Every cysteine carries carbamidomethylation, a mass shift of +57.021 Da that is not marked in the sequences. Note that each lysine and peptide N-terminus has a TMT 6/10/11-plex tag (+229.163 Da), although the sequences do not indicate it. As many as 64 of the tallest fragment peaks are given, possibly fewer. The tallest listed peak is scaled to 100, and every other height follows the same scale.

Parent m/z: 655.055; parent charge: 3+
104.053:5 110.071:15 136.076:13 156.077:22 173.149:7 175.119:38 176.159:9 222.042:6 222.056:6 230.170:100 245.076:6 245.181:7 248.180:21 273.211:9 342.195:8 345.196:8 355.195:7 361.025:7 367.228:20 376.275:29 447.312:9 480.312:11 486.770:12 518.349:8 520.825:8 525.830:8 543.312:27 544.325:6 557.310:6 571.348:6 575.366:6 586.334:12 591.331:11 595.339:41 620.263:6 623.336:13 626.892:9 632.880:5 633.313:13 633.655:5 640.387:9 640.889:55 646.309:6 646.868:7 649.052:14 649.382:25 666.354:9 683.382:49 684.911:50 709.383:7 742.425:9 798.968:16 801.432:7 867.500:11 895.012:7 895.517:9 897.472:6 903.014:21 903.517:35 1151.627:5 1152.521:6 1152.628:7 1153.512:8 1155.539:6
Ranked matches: {"HLDNLTKPPGSLGR": "secure"}
Mods: only the fixed ones
Chemical formula: C81[13C]8H149N23[15N]2O24
Matched intensity: 53%
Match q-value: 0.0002
Species: Oceanidesulfovibrio marinus
Measured neutral mass: 1962.143 Da
Residues whose order the peaks leave open: P9-G13
Peak identities: {"cleaved tag": 230.170, "b7++": 640.889, "y11++": 684.911, "y7": 683.382, "b3": 595.339, "y1": 175.119, "precursor-NH3+++": 649.382, "b1": 367.228, "y13++": 798.968, "immonium H": 110.071, "precursor-H2O+++": 649.052, "y6": 586.334, "b2": 480.312, "y7-NH3": 666.354, "y12++": 742.425, "y8++": 520.825, "y7++": 342.195, "b4++": 355.195, "b4": 709.383, "y9++": 571.348}

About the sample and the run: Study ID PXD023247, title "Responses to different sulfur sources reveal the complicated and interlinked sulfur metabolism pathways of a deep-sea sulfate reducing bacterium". The sample material stems from Oceanidesulfovibrio marinus. Digestion protease: trypsin. The peptide ions were fragmented by HCD; the mass spectrometer was Q Exactive Plus.